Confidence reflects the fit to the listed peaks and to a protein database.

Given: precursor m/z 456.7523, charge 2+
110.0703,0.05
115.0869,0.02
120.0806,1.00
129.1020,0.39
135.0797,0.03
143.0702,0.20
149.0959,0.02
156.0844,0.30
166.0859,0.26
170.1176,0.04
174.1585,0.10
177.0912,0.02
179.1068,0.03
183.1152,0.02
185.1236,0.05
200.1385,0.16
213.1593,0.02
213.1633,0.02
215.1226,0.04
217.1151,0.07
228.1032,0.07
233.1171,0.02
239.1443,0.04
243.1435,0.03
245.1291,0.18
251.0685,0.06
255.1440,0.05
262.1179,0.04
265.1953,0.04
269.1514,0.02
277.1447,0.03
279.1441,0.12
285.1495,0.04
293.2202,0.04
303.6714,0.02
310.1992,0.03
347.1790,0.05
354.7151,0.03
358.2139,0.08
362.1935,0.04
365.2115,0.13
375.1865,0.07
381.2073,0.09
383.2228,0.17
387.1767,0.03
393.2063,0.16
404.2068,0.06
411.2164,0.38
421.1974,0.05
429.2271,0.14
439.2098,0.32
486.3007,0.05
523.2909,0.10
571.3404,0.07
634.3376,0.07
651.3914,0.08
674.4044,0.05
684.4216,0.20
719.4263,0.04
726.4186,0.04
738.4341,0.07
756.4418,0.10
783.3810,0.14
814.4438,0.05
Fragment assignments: 166.0859 = y1, 523.2909 = y4, 651.3914 = y5, 383.2228 = y6^2, 262.1179 = b2, 634.3376 = b5, 365.2115 = b6-H2O^2, 358.2139 = internal PFL, 120.0806 = imm(F)
Possible identities:
* FNKPFLF (95%)
Modifications: none
Calculated monoisotopic mass: 911.4905 Da
Intensity explained: 30%
Cleavages seen: 5 of 6
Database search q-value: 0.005
Peptide ends: one end was not made by the enzyme
Order not fixed by the main ion series: P4-F5

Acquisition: Digestion was done with trypsin.